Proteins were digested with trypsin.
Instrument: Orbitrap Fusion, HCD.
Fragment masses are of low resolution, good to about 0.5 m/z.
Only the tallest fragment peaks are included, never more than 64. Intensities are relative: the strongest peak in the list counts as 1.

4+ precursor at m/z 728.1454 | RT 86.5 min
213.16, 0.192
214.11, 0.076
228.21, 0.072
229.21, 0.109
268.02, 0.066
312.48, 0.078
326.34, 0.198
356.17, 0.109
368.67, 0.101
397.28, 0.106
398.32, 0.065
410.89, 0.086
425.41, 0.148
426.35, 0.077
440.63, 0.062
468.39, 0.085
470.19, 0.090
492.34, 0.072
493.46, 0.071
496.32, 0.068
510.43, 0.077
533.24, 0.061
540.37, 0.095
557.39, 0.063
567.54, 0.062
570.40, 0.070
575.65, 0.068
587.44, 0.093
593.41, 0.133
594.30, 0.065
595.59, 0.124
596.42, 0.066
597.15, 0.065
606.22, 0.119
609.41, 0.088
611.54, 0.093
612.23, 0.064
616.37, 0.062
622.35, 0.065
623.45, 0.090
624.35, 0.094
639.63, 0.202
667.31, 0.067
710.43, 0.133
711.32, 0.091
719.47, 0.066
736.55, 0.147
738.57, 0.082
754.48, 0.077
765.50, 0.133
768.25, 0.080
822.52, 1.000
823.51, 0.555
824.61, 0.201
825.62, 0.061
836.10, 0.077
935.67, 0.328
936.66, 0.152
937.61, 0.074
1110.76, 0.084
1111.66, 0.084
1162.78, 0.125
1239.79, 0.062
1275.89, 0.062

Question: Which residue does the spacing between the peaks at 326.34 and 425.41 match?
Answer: Observed 99.07, residue mass 99.07, matched to valine (V).

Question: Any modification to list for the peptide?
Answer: Nope.

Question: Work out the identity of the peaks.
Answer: y4+ (492.34); y5+ (593.41); y7+ (765.50); y8+ (822.52); y9+ (935.67); y9++ (468.39); y11+ (1162.78); y12+ (1275.89); y17++ (836.10); b2+ (213.16); b3+ (326.34); b4+ (425.41); b6+ (609.41); b7+ (738.57); b10+ (1110.76); b11+ (1239.79); y5+ isotope (594.30); y8+ isotope (823.51); y9+ isotope (936.66)

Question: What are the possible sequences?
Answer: VLLVLAEENEEPVAGALNLIGGDTLFGR (almost certain)

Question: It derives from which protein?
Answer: Uncharacterized protein (At2g23390, A0A178W2B7), residues 345 to 372 (other genes whose proteins hold it: 1).

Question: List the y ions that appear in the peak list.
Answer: y4, y5, y7, y8, y9, y11, y12 and y17.

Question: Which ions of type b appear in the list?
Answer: b2, b3, b4, b6, b7, b10 and b11.